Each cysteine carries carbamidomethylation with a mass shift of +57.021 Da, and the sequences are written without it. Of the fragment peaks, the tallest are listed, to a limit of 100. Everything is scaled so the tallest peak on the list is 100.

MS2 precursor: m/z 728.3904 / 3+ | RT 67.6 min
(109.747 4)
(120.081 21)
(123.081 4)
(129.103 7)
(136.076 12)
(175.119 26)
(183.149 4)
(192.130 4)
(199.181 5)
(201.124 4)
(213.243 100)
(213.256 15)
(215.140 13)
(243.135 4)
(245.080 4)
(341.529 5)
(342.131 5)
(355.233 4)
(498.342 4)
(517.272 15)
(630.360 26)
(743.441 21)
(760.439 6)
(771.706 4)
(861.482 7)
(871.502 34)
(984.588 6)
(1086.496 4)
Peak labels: 175.119 (y(1) +R); 517.272 (y(4) +QVD); 630.360 (y(5) +L); 743.441 (y(6) +L); 871.502 (y(7) +Q); 984.588 (y(8) +L); 243.135 (b(2) +LE); 1086.496 (b(10)); 215.140 (a(2)); 245.080 (internal-DE); 355.233 (internal-QLL)
Matches:
1) LETLDEDAAQLLQLLQVDR: strong, 90%
Chemical formula: C94H159N25O34; Calculated mass: 2182.1481 Da; Precursor mass error: +0.6 ppm; Matched intensity: 43%; Bond coverage: 8 of 18; Protein's organism: Homo sapiens; Observed mass: 2182.149 Da

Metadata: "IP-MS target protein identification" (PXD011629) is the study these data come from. For digestion, trypsin was used. The peptide ions were fragmented by HCD.